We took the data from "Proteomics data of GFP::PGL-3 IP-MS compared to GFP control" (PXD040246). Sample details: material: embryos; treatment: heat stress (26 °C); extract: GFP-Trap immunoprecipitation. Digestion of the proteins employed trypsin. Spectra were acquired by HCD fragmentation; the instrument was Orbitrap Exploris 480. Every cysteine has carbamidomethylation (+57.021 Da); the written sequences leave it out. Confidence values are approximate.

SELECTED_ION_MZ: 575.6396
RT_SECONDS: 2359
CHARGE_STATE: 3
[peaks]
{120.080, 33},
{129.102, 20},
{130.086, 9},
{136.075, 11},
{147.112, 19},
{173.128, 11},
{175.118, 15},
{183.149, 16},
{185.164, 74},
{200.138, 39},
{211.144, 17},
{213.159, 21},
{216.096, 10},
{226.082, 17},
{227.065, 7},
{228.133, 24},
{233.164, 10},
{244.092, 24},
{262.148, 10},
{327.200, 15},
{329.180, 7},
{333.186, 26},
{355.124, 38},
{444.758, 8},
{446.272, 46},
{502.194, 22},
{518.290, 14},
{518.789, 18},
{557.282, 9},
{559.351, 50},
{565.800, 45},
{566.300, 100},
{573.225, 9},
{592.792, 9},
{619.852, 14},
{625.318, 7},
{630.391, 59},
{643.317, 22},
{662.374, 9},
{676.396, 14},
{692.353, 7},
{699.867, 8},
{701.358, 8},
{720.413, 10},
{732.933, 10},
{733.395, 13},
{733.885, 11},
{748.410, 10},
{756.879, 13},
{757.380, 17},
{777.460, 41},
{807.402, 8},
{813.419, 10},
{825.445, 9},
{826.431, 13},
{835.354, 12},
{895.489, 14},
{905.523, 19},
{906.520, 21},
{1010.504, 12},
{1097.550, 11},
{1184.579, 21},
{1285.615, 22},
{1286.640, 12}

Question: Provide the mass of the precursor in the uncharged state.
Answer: First m/z − 1.00728, then × 3: 1723.897 Da.

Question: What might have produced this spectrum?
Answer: VLNLTSSDFSDSIAKK
Reliability: 99%

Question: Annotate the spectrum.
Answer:
147.112 y1
748.410 y7
895.489 y8
1010.504 y9
1097.550 y10
1184.579 y11
592.792 y11²⁺
1285.615 y12
643.317 y12²⁺
699.867 y13²⁺
756.879 y14²⁺
813.419 y15²⁺
213.159 b2
327.200 b3
129.102 y1-H2O
130.086 y1-NH3
185.164 a2
329.180 internal-NLT
120.080 F immonium
757.380 y14²⁺ iso1

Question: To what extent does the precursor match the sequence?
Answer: Theoretical m/z = 575.6404, thus error = -1.3 ppm.